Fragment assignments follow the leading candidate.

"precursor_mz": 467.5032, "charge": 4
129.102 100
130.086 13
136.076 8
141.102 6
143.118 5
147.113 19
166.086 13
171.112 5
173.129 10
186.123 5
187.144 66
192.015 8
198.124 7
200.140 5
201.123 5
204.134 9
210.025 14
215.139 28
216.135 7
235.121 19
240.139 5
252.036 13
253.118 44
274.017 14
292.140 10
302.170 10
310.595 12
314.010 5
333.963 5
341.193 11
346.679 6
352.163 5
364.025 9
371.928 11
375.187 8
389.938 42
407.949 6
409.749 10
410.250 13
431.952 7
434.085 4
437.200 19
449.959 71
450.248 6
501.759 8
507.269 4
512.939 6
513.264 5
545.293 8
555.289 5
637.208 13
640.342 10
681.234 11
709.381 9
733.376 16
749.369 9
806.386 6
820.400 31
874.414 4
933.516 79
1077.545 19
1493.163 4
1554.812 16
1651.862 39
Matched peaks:
147.113	y(1)
204.134	y(2)
341.193	y(3)
555.289	y(5)
749.369	y(6)
375.187	y(6)²⁺
806.386	y(7)
1077.545	y(10)
709.381	y(13)²⁺
1554.812	y(14)
1651.862	y(15)
216.135	b(2)
450.248	b(4)
129.102	y(1)-H2O
130.086	y(1)-NH3
186.123	y(2)-H2O
501.759	y(9)-H2O²⁺
198.124	b(2)-H2O
Suggested sequence: SKPHLNIGTIGH[+57.0215]VDHGK - 70%

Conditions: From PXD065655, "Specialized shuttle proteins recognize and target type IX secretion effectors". Species of origin: Flavobacterium johnsoniae. Sample details: strain: CJ1827 (streptomycin-resistant derivative of ATCC 17061); material: cell lysate; medium: Casitone Yeast Extract (CYE); extract: anti-GFP co-immunoprecipitation after DSSO cross-linking. Proteins were subjected to digestion with trypsin. Source instrument: Q Exactive Plus. Fragment m/z values are singly charged equivalents where a charge could be assigned, and as recorded otherwise.